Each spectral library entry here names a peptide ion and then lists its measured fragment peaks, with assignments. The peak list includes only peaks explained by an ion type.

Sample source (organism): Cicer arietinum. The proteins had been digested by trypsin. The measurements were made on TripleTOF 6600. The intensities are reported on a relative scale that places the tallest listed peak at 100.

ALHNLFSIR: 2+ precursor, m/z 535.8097
110.072 37 immonium H
157.133 11 a2
175.120 11 y1
207.113 12 internal FS-CO
235.108 26 internal FS
252.107 13 internal HN
304.175 7 b3-H2O
322.188 16 b3
375.236 13 y3
436.232 7 b4
443.747 56 y7²⁺
500.281 9 y8²⁺
522.302 22 y4
549.317 10 b5
635.388 29 y5
732.404 4 y6-NH3
749.431 100 y6
869.462 11 y7-NH3
886.488 20 y7
Certainty: 99%

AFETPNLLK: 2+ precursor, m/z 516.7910
120.080 44 immonium F
129.102 9 y1-H2O
191.118 100 a2
212.103 13 internal PN
219.113 41 b2
231.100 4 internal ET
260.194 9 y2
325.189 9 internal PNL
348.156 13 b3
373.277 6 y3
378.168 4 internal FET
507.784 6 parent-H2O²⁺
567.354 4 y5-NH3
584.378 51 y5
685.425 60 y6
796.458 34 y7-H2O
814.471 83 y7
961.547 9 y8
Certainty: 99%

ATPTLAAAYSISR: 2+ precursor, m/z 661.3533
201.121 7 internal SI
312.194 11 internal PTL
454.263 7 internal PTLAA
608.340 11 b7-H2O
625.322 32 y5
626.349 11 b7
652.367 14 parent-H2O²⁺
696.363 42 y6
767.412 65 y7
838.443 100 y8
951.529 57 y9
1052.572 35 y10
1149.634 12 y11
1150.630 14 y11 M+1
Certainty: 90%

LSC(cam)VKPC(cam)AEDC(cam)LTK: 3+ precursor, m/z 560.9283
129.101 30 y1-H2O
173.128 20 a2
201.121 15 b2
248.071 20 internal SC(cam)
343.139 20 b3-H2O
494.227 10 y12³⁺
521.276 10 y4
547.234 15 y9²⁺
636.304 15 y5
740.834 65 y12²⁺
765.359 10 y6
775.352 10 y13-H2O²⁺
775.837 10 y13-NH3²⁺
996.397 4 y8
1093.471 70 y9
1203.543 4 y10-H2O
1221.565 25 y10
1320.639 4 y11
1567.684 100 y13
Certainty: 99%

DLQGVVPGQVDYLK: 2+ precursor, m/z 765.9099
147.115 7 y1
186.086 10 internal QG
201.123 24 a2
229.120 10 b2
357.173 14 b3
414.197 17 b4
423.255 7 y3
485.270 10 a5
513.265 24 b5
612.335 7 b6
637.359 10 y5
660.301 21 internal PGQVDY
822.443 7 y7
919.491 100 y8
1018.550 31 y9
1174.642 17 y11
Certainty: 99%